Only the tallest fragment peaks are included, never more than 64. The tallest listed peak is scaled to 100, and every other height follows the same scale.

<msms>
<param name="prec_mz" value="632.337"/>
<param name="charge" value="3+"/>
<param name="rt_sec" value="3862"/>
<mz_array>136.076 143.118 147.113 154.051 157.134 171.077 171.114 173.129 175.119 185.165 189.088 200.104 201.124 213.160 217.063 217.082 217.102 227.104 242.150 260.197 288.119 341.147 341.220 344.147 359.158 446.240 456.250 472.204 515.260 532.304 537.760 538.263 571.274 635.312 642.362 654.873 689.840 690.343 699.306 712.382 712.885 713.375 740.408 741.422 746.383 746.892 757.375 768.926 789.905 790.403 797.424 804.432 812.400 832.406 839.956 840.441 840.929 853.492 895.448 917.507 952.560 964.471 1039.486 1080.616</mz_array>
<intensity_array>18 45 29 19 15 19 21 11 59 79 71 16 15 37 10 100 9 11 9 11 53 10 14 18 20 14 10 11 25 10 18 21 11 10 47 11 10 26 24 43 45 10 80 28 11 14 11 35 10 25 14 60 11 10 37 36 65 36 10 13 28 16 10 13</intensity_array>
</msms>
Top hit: SEAALDDLQVLPKPQDR
Confidence in the match: 0.99
Chemical formula: C81H135N23O29 | Calculated monoisotopic mass: 1893.9796 Da | Bond coverage: 11 of 16 | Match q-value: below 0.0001 | Protein match: Capping protein inhibiting regulator of actin like (Cracdl, E9Q3M9) | Measured neutral mass: 1893.989 Da | Stretches of unproven order: S1-E2, D7-L8, P12-K13, P14-D16
Assigned peaks: 175.119 = y1, 515.260 = y4, 740.408 = y6, 853.492 = y7, 952.560 = y8, 1080.616 = y9, 654.873 = y11²⁺, 712.382 = y12²⁺, 768.926 = y13²⁺, 804.432 = y14²⁺, 839.956 = y15²⁺, 217.082 = b2, 288.119 = b3, 359.158 = b4, 532.304 = y9-NH3²⁺, 341.147 = b4-H2O, 189.088 = a2, 185.165 = internal VL-CO, 213.160 = internal VL, 242.150 = internal LQ, 341.220 = internal LQV, 344.147 = internal LDD, 456.250 = internal DLQV, 472.204 = internal DDLQ, 712.885 = y12²⁺ 13C

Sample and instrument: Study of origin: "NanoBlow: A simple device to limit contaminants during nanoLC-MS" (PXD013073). Sample source (organism): Mus musculus. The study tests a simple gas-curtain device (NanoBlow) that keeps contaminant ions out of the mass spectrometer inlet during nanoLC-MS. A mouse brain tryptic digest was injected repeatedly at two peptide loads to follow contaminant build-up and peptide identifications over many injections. The sample: material: brain tryptic digest; dose: 100 ng peptide injected. The protein sample was treated with trypsin for digestion. Which instrument and fragmentation? Q Exactive and HCD.